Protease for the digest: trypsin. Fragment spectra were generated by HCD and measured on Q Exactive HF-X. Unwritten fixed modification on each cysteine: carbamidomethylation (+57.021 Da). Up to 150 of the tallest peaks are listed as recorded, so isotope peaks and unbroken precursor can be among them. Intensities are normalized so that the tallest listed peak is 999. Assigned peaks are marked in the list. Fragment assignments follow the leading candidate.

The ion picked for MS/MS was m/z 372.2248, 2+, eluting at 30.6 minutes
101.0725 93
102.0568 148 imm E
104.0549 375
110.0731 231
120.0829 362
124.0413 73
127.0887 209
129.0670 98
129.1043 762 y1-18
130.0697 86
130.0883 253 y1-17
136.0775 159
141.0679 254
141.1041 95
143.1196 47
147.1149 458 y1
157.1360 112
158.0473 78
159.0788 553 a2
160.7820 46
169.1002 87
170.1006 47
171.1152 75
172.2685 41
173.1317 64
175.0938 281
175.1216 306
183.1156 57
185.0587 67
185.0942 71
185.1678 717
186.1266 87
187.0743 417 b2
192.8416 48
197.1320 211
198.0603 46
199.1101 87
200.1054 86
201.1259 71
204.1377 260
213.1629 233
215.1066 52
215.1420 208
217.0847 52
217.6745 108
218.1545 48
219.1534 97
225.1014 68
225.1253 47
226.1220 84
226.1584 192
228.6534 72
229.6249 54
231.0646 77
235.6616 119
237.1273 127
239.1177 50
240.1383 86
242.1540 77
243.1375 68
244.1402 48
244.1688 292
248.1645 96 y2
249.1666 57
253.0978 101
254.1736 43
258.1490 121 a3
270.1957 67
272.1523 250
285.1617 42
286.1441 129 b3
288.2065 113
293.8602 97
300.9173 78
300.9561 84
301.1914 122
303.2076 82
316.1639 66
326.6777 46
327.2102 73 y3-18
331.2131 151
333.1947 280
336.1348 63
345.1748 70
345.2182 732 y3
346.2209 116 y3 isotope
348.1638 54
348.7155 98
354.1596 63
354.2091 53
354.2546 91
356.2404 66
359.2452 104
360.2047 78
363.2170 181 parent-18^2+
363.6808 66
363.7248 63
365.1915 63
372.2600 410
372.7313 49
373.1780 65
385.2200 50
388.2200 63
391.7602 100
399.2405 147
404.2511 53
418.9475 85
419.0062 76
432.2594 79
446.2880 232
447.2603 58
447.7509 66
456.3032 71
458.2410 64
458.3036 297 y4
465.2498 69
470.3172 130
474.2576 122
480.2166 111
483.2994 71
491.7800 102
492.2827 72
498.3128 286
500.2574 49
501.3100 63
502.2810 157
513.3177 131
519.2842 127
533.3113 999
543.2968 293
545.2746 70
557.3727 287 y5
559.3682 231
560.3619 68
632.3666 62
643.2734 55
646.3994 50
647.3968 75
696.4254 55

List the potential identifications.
{"GEVLPTK": "firm, 98%"}

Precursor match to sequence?
From the calculated m/z, 372.2185, an error of +16.8 ppm follows.

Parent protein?
Small ribosomal subunit protein uS3 (rpsC, A0A2R7ZUJ7, Carnobacterium divergens), residues 204 to 210 (not unique: other genes encoding it, 2).

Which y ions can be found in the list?
y1, y2, y3, y4 and y5.

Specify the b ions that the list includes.
b2 and b3.